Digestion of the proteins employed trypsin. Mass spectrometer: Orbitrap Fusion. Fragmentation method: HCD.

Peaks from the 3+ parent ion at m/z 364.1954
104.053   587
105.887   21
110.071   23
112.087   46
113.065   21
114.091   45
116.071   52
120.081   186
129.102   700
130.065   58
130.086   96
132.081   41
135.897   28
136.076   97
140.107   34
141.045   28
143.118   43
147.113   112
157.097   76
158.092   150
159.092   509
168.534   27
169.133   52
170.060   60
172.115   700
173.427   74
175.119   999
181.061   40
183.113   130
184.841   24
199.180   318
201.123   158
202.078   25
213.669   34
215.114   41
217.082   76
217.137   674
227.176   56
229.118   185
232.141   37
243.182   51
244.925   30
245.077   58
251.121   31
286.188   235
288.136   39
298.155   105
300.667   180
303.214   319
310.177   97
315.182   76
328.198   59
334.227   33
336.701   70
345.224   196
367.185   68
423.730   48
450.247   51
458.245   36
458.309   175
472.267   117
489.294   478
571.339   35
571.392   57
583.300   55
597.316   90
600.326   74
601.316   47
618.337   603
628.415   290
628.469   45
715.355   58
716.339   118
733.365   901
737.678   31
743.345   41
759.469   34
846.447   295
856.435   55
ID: MILDEWKR
P(correct): 0.45
Close rivals: MILDWEKR, probability 0.30
Observed mass: 1089.564 Da
Ions assigned for the first candidate: M immonium 104.053 | R-NH3 immonium 112.087 | y1-NH3 158.092 | W immonium 159.092 | y1 175.119 | IL-CO internal 199.180 | LD-CO internal 201.123 | DE-CO internal 217.082 | a2 217.137 | IL internal 227.176 | LD internal 229.118 | DE internal 245.077 | y2-NH3 286.188 | y4-H2O^2+ 300.667 | y2 303.214 | WK internal 315.182 | y5^2+ 367.185 | y6^2+ 423.730 | y3-NH3 472.267 | y3 489.294 | y4-H2O 600.326 | y4-NH3 601.316 | y4 618.337 | y5-H2O 715.355 | y5-NH3 716.339 | y5 733.365 | y6 846.447